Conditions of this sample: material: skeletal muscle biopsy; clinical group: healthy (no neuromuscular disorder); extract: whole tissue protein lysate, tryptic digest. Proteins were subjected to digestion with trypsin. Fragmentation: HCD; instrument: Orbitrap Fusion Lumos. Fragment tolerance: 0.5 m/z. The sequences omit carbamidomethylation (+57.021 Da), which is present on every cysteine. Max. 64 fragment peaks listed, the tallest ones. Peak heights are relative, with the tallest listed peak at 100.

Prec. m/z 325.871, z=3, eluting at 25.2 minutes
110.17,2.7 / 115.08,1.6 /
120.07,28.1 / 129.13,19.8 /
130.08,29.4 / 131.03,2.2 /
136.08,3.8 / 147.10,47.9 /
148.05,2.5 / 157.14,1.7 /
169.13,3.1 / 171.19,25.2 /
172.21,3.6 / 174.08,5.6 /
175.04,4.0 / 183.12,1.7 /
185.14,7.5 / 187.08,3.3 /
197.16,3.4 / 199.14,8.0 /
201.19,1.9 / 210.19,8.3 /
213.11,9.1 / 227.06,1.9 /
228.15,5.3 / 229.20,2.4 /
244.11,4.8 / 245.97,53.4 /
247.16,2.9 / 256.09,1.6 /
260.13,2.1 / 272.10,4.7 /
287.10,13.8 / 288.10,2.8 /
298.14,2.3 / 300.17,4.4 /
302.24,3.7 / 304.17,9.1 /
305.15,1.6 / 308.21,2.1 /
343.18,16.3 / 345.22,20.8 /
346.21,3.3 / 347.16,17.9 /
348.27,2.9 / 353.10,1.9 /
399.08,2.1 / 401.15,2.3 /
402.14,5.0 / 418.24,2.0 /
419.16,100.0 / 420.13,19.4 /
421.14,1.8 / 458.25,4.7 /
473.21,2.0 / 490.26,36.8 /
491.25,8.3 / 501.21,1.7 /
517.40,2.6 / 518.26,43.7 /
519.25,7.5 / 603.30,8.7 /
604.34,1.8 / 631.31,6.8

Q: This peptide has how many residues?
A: Residues: 8.

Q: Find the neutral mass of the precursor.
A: A neutral mass of 974.591 Da follows from (m/z − 1.00728) × 3.

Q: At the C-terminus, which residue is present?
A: Lysine, K.

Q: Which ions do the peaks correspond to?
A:
- b3, 419.16
- y2, 245.97
- y1, 147.10
- b4, 518.26
- y1-17, 130.08
- F immonium, 120.07
- y3, 345.22
- y1-18, 129.13
- b3 M+1, 420.13
- b2-17, 287.10
- b2, 304.17
- b3^2, 210.19
- b4 M+1, 519.25
- b5, 631.31
- y2-18, 228.15
- b3-17, 402.14
- y4, 458.25
- b3-18, 401.15

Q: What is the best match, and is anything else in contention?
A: FRDVIVVK
P(correct): 98%